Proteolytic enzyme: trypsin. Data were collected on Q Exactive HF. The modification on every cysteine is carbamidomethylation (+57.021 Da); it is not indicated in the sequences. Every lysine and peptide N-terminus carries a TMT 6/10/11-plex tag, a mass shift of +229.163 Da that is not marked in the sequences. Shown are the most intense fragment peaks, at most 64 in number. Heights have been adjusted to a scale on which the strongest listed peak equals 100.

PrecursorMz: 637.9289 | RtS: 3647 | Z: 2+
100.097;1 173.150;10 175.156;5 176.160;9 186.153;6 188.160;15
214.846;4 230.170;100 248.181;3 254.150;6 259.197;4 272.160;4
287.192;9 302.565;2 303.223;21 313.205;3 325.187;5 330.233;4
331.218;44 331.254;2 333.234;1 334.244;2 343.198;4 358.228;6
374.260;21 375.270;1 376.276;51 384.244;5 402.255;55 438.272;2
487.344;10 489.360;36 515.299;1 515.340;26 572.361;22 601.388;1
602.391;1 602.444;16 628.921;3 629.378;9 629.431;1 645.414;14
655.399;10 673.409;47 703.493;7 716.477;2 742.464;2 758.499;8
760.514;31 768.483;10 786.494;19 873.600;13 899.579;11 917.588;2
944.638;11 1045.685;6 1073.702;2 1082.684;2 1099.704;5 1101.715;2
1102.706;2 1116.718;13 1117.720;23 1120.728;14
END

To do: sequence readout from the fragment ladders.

Converting the precursor at m/z 637.9289 (2+) to neutral mass gives 1273.843 Da.

Starting from water plus a proton (19.018), the y series reads from the C-terminus:
y1 376.276: +357.258 = K(+229.16)
y2 489.360: +113.084 = L/I
y3 602.444: +113.084 = L/I
y4 703.493: +101.049 = T
y5 760.514: +57.021 = G
y6 873.600: +113.086 = L/I
y7 944.638: +71.038 = A
Last y ion to whole peptide (MH+): 330.21 = T with the terminal +229.16

For the b series, read from the N-terminus and start from a proton (1.007):
b1 331.218: +330.211 = T with the terminal +229.16
b2 402.255: +71.037 = A
b3 515.340: +113.085 = L/I
b4 572.361: +57.021 = G
b5 673.409: +101.048 = T
b6 786.494: +113.085 = L/I
b7 899.579: +113.085 = L/I
From the final b ion to the whole peptide (MH+ minus water): 357.26 = K(+229.16)

Result: TALGTILK, 1273.838 Da (calculated). Telling L from I takes more than these masses.

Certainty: 0.99
Annotated peaks:
whole tag: 230.170
b(2): 402.255
y(1): 376.276
b(5): 673.409
b(1): 331.218
y(2): 489.360
y(5): 760.514
b(3): 515.340
b(4): 572.361
a(1): 303.223
a(2): 374.260
b(6): 786.494
y(3): 602.444
a(5): 645.414
y(6): 873.600
b(7): 899.579
y(7): 944.638
a(3): 487.344
b(5)-H2O: 655.399
b(6)-H2O: 768.483
a(6): 758.499
y(4): 703.493
internal LGT-H2O: 254.150
b(2)-H2O: 384.244
internal ALGT: 343.198
internal LGT: 272.160
precursor-H2O++: 628.921